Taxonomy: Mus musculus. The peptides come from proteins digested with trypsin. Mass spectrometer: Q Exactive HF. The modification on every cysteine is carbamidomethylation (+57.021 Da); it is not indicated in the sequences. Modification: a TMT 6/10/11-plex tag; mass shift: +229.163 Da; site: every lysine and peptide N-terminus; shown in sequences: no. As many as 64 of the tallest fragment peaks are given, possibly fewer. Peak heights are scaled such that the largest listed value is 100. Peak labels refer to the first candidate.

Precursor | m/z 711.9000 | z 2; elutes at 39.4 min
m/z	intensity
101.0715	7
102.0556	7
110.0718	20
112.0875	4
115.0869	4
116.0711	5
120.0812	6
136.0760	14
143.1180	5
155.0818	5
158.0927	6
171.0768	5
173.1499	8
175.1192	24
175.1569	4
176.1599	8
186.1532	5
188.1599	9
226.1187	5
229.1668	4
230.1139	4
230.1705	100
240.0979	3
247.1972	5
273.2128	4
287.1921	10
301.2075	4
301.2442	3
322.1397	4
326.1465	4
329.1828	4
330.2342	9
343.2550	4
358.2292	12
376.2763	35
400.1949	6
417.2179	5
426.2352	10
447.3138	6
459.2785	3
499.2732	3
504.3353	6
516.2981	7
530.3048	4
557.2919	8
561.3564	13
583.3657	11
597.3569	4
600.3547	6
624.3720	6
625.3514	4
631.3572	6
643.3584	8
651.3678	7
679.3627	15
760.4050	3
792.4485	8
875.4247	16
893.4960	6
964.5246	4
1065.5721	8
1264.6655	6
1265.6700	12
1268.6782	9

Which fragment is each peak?
tag ion: 230.1705
y1: 175.1192
b4: 679.3627
imm Y: 136.0760
b1: 358.2292
a1: 330.2342
b5: 792.4485
y10: 1065.5721
b3: 516.2981
imm Q: 101.0715
a4: 651.3678
y1-NH3: 158.0927
y6: 631.3572
b6: 893.4960
y4-NH3: 400.1949
y4: 417.2179
imm R-NH3: 112.0875
y9: 964.5246
y5: 530.3048
int(TIGG): 329.1828
int(TGY): 322.1397
b3-NH3: 499.2732
b2: 459.2785

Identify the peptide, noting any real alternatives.
  QTGYLTIGGQR (0.99)

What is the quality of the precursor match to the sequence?
Using the theoretical m/z of 711.8988, one obtains an error of +1.7 ppm.

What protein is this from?
Dual specificity mitogen-activated protein kinase kinase 7 (Map2k7, Q8CE90), residues 118 to 128.

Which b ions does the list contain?
b1, b2, b3, b4, b5 and b6.